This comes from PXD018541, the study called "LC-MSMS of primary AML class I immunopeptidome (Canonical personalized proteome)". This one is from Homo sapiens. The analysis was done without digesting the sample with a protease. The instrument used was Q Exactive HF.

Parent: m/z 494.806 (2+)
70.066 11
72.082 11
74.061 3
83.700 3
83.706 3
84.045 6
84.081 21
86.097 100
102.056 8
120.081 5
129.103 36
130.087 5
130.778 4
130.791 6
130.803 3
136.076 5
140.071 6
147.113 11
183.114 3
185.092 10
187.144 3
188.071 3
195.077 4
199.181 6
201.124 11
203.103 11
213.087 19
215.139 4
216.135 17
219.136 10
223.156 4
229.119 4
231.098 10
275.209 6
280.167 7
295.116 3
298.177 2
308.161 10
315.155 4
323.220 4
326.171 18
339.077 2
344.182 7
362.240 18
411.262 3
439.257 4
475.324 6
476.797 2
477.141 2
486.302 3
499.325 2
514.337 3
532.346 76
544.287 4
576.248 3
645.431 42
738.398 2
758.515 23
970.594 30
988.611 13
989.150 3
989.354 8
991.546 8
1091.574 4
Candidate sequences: {"ETLLGISKK": "high, 99%"}
Mods: none
Calculated monoisotopic mass: 987.5964 Da
Share of listed intensity explained: 71%
Backbone bonds with an ion: 7 of 8
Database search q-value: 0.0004
Species: Homo sapiens
Precursor neutral mass: 987.597 Da
Interpreted peaks:
70.066 11 none
72.082 11 none
74.061 3 imm T
83.700 3 none
83.706 3 none
84.045 6 imm E-H2O
84.081 21 imm K-NH3
86.097 100 imm L/I
102.056 8 a1
120.081 5 none
129.103 36 y1-H2O
130.087 5 y1-NH3
130.778 4 none
130.791 6 none
130.803 3 none
136.076 5 none
140.071 6 none
147.113 11 y1
183.114 3 int IS-H2O
185.092 10 none
187.144 3 int TL-CO
188.071 3 none
195.077 4 none
199.181 6 none
201.124 11 int IS
203.103 11 a2
213.087 19 b2-H2O
215.139 4 int TL
216.135 17 int SK
219.136 10 none
223.156 4 none
229.119 4 none
231.098 10 b2
275.209 6 y2
280.167 7 none
295.116 3 none
298.177 2 none
308.161 10 none
315.155 4 none
323.220 4 y6^2+
326.171 18 b3-H2O
339.077 2 none
344.182 7 b3
362.240 18 y3
411.262 3 none
439.257 4 b4-H2O
475.324 6 y4
476.797 2 none
477.141 2 none
486.302 3 none
499.325 2 none
514.337 3 y5-H2O
532.346 76 y5
544.287 4 none
576.248 3 none
645.431 42 y6
738.398 2 none
758.515 23 y7
970.594 30 none
988.611 13 precursor
989.150 3 none
989.354 8 none
991.546 8 none
1091.574 4 none